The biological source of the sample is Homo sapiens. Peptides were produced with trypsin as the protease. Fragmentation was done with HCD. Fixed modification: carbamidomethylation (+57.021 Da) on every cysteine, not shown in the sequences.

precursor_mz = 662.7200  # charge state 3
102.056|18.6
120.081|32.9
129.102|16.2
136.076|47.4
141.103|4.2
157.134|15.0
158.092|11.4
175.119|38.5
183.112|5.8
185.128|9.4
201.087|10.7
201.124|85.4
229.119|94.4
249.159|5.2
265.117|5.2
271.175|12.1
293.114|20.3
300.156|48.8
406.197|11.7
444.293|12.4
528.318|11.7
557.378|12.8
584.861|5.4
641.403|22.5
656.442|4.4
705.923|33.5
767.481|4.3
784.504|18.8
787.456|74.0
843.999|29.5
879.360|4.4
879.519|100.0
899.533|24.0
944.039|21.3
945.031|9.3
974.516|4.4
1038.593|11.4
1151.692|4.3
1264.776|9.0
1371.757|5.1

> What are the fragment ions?
879.519 = y15++, 229.119 = b2, 201.124 = a2, 787.456 = y13++, 300.156 = b3, 136.076 = immonium Y, 175.119 = y1, 705.923 = y12++, 843.999 = y14++, 899.533 = y8, 641.403 = y11++, 944.039 = y16++, 293.114 = internal YE, 784.504 = y7, 102.056 = immonium E, 157.134 = internal AL-CO, 557.378 = y5, 444.293 = y4, 271.175 = y2-NH3, 406.197 = internal LYE, 528.318 = y9++, 158.092 = y1-NH3, 201.087 = internal EA, 185.128 = internal AL, 1264.776 = y11-NH3, 584.861 = y10++, 265.117 = internal YE-CO, 656.442 = y6, 1151.692 = y10-NH3, 767.481 = y7-NH3

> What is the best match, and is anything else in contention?
VEALYELLRDQVLGVLR
How sure: 0.99

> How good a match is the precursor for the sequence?
Using the theoretical m/z of 662.7176, one obtains an error of +3.6 ppm.

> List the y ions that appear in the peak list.
y1, y4, y5, y6, y7, y8, y9, y10, y11, y12, y13, y14, y15 and y16.

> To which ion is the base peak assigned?
The identity of the m/z 879.519 peak is y15++: the last 15 residues (ALYELLRDQVLGVLR), charge 2+.

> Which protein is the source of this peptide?
Tumor necrosis factor alpha-induced protein 2 (TNFAIP2, Q03169), residues 125 to 141.